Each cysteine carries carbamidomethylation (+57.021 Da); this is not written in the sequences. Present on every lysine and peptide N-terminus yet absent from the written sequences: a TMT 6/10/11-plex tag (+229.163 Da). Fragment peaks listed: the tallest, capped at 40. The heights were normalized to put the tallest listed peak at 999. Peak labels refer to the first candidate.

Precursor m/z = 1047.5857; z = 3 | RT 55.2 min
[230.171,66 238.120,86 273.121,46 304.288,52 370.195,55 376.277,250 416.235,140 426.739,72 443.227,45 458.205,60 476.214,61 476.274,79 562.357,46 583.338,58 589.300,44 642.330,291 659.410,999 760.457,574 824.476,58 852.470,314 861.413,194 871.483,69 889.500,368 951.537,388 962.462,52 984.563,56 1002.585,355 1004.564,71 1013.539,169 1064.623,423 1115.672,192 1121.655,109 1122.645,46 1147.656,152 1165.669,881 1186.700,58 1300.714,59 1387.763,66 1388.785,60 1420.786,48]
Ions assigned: y1 376.277 | y2 562.357 | y3 659.410 | y4 760.457 | y5 889.500 | y6 1002.585 | y7 1115.672 | y8 1186.700 | b2 416.235 | b4 642.330 | b6 852.470 | b7 951.537 | b8 1064.623 | b9 1165.669 | b12 1420.786 | y5-18 871.483 | b9-18 1147.656 | a6 824.476 | SNA internal 273.121 | PGTYG internal 476.214 | PGTYGL internal 589.300 | cleaved tag 230.171
Best candidate: GEPEPIVLTPGTYGLSNALLETPWK 99%
Chemical formula: C140[13C]8H232N30[15N]2O42; Calculated monoisotopic mass: 3139.7211 Da; Precursor mass error: +4.5 ppm; Share of listed intensity explained: 81%; Bond coverage: 15 of 24; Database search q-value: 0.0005; From protein: Transport and golgi organization 2 homolog (Tango2, A0A8I6G5G3); Position in protein: 141-165

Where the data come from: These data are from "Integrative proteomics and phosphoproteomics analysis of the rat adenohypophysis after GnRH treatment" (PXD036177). Organism(s): Rattus norvegicus. The sample: material: adenohypophysis; multiplexed conditions: negative control and GnRH (gonadorelin) treated. The sample was digested using trypsin. Spectra from Q Exactive HF, fragmentation method HCD.